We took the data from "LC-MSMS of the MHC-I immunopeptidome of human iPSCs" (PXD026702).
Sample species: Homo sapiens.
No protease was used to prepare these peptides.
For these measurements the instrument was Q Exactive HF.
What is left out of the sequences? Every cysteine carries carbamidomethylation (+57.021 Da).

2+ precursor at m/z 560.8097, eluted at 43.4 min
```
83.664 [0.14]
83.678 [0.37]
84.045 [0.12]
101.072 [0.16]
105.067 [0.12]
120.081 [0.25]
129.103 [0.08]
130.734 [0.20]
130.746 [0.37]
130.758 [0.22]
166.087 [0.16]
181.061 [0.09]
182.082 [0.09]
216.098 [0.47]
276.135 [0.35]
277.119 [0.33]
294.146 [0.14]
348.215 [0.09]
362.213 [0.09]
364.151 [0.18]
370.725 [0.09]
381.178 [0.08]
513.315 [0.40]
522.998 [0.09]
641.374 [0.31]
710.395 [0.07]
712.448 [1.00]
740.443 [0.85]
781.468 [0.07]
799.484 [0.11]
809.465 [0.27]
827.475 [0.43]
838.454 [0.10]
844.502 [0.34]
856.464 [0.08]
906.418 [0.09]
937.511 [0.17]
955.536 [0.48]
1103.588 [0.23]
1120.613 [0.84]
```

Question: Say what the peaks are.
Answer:
- 84.045: imm(Q-NH3)
- 101.072: imm(Q)
- 120.081: imm(F)
- 166.087: y1
- 216.098: internal SQ
- 276.135: y2-H2O
- 277.119: y2-NH3
- 294.146: y2
- 362.213: b6-NH3²⁺
- 364.151: y3-NH3
- 370.725: b6²⁺
- 381.178: y3
- 513.315: b4
- 641.374: b5
- 712.448: a6
- 740.443: b6
- 799.484: a7
- 809.465: b7-H2O
- 827.475: b7
- 955.536: b8
- 1120.613: p

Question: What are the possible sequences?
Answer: RKLDQVSQF, probability 99%

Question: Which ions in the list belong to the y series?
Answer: y1, y2 and y3.